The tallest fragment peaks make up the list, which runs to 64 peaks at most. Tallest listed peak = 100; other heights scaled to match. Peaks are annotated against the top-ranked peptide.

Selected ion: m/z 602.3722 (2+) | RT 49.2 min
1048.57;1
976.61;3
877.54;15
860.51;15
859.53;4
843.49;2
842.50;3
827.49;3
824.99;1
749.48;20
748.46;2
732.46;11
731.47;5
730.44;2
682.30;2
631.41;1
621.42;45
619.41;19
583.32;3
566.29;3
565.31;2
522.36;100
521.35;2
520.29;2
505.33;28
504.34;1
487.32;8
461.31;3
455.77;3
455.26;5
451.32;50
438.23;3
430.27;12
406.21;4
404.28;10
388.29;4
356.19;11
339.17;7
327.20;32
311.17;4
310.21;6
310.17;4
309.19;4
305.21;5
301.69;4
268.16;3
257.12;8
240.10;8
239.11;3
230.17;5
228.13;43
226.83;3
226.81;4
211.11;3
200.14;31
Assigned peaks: 522.36: y2; 451.32: y1; 621.42: y3; 228.13: b2; 327.20: b3; 200.14: a2; 505.33: y2-17; 749.48: y4; 860.51: y5-17; 877.54: y5; 356.19: internal-VQQ; 732.46: y4-17; 257.12: internal-QQ; 455.26: b4; 305.21: cleaved tag; 731.47: y4-18; 309.19: b3-18; 310.17: b3-17; 583.32: b5; 566.29: b5-17; 976.61: y6; 211.11: b2-17; 438.23: b4-17; 565.31: b5-18
Peptide: NLVQQVAK[+304.2071] [99%]
Modifications: a TMTpro tag on K8 | Formula: C47[13C]7H95N13[15N]2O15 | Monoisotopic mass: 1202.7308 Da | Share of listed intensity explained: 77% | Bonds covered: 6 of 7 | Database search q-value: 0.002 | Observed mass: 1202.730 Da

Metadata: The proteins had been digested by trypsin. Acquired on Orbitrap Fusion Lumos.